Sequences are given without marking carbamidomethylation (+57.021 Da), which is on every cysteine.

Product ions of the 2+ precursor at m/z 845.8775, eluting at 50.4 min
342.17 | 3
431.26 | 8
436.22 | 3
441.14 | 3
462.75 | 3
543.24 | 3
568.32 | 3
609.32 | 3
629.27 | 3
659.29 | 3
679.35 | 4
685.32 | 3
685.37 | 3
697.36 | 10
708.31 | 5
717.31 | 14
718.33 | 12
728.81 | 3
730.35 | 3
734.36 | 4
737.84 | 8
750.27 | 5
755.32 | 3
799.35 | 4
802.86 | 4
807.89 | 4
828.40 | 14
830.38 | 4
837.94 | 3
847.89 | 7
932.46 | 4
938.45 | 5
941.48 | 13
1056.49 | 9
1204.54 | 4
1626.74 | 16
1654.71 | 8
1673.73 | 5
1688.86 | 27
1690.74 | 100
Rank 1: AWTEM[+15.9949]DIMEHVGQK
Conf.: very likely
Chemical formula: C72H111N19O24S2
Precursor error: -5.1 ppm
Intensity explained: 55%
Backbone bonds with an ion: 7 of 13
Observed mass: 1689.740 Da
Order taken from the database: A1-W2, T3-M5, V11-K14
What each peak is: 431.26 y4; 568.32 y5; 679.35 y6-H2O; 685.32 y12-CH4SO^2; 697.36 y6; 708.31 y12-H2O^2; 717.31 y12^2; 750.27 b6; 828.40 y7; 941.48 y8; 1056.49 y9; 1690.74 precursor

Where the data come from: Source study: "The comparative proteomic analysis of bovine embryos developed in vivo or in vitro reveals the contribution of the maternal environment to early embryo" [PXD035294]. The sample derives from Bos taurus. Recorded for this sample: material: pool of 4 embryos; time: 4-6 cell stage. Digestion protease: trypsin. Instrument: timsTOF.